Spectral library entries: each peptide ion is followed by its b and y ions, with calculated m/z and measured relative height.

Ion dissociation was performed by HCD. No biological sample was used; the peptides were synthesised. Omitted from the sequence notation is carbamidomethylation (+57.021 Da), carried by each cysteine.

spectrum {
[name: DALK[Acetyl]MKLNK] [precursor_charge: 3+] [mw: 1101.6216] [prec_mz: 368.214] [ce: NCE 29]
Product m/z Intensity   label
===================================
131.081     2           y2^2
147.113     27          y1
187.071     27          b2
261.156     21          y2
317.191     8           y5^2
374.240     25          y3
402.244     100         y6^2
458.786     62          y7^2
494.305     7           y8^2
502.335     24          y4
633.375     51          y5
803.481     30          y6
}

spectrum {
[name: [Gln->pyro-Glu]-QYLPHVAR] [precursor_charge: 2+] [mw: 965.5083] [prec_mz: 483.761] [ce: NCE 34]
Product m/z Intensity   label
===================================
175.119     10          y1
241.645     34          y4^2
246.156     15          y2
275.103     3           b2
290.172     100         y5^2
345.224     29          y3
346.714     4           y6^2
388.187     2           b3
482.283     27          y4
579.336     72          y5
622.298     4           b5
692.420     2           y6
}

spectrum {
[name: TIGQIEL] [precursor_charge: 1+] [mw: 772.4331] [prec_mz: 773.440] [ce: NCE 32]
Product m/z Intensity   label
===================================
215.139     99          b2
272.160     12          b3
374.229     15          y3
400.219     100         b4
513.303     31          b5
642.346     8           b6
}

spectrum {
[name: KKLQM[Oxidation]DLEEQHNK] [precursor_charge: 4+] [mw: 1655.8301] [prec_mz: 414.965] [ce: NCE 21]
Product m/z Intensity   label
===================================
129.102     25          b2^2
147.113     11          y1
199.611     14          y3^2
261.156     32          y2
263.640     46          y4^2
328.162     25          y5^2
380.705     29          b6^2
387.173     4           y9^3
392.683     18          y6^2
398.215     43          y3
437.247     25          b7^2
449.225     32          y7^2
466.234     11          b11^3
467.554     14          y11^3
501.768     25          b8^2
504.249     21          b12^3
506.738     29          y8^2
510.252     100         y12^3
526.273     14          y4
566.289     32          b9^2
580.256     14          y9^2
630.319     4           b10^2
655.316     11          y5
784.358     4           y6
}

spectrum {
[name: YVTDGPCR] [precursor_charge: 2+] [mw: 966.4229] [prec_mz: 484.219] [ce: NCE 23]
Product m/z Intensity   label
===================================
175.119     1           y1
263.139     46          b2
353.153     8           y6^2
364.187     6           b3
402.687     1           y7^2
432.202     4           y3
479.214     3           b4
489.224     16          y4
604.251     12          y5
705.298     100         y6
804.367     4           y7
}

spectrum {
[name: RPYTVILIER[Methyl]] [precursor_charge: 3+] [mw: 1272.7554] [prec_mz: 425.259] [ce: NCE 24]
Product m/z Intensity   label
===================================
189.135     10          y1
216.134     4           y3^2
254.161     2           b2
272.676     10          y4^2
309.174     3           b5^2
318.177     23          y2
329.218     5           y5^2
365.716     4           b6^2
417.224     3           b3
422.258     4           b7^2
431.261     73          y3
518.272     30          b4
544.345     95          y4
617.341     100         b5
657.429     34          y5
730.425     48          b6
756.498     3           y6
843.509     10          b7
}

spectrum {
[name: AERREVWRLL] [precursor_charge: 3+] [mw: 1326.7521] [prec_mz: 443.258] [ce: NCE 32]
Product m/z Intensity   label
===================================
132.102     29          y1
201.087     7           b2
245.186     14          y2
257.148     43          b4^2
321.670     36          b5^2
371.204     14          b6^2
401.287     21          y3
464.243     21          b7^2
486.293     14          y7^2
587.366     100         y4
598.836     7           b9^2
686.435     36          y5
815.477     21          y6
}